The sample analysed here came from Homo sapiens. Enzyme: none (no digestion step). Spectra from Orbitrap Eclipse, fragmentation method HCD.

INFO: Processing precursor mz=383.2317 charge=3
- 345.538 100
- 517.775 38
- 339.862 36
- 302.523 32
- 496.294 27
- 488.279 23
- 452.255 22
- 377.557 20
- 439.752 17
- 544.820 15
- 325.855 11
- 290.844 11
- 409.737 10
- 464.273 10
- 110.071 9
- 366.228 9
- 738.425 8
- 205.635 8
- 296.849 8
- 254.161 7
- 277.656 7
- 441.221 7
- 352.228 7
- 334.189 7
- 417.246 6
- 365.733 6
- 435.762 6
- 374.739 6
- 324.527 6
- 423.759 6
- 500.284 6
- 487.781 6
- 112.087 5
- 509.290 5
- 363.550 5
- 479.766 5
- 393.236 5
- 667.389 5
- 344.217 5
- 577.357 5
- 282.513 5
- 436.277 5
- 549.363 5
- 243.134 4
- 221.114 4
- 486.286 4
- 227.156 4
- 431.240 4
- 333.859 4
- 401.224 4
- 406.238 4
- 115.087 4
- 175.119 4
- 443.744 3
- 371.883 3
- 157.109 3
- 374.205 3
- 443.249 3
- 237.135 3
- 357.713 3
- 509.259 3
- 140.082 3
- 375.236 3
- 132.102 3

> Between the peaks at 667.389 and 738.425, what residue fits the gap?
Observed difference: 71.036. Matching residue: alanine (A). Residue mass: 71.037.

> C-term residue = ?
L/I = leucine or isoleucine.

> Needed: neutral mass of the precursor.
Taking the proton mass 1.00728 off the m/z and then multiplying by 3 gives 1146.673 Da.

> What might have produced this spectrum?
RPRALHREL
Match confidence: confident, 99%

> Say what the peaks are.
* 496.294 = y8²⁺
* 377.557 = precursor-NH3³⁺
* 464.273 = b4-NH3
* 110.071 = immonium H
* 366.228 = b6²⁺
* 738.425 = y6
* 205.635 = b3²⁺
* 254.161 = b2
* 277.656 = y4²⁺
* 417.246 = y3
* 435.762 = b7-NH3²⁺
* 500.284 = b8-NH3²⁺
* 487.781 = y8-NH3²⁺
* 112.087 = immonium R-NH3
* 393.236 = b3-NH3
* 667.389 = y5
* 577.357 = b5-NH3
* 243.134 = y2-H2O
* 237.135 = b2-NH3
* 357.713 = b6-NH3²⁺
* 132.102 = y1

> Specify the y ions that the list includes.
y1, y3, y4, y5, y6 and y8.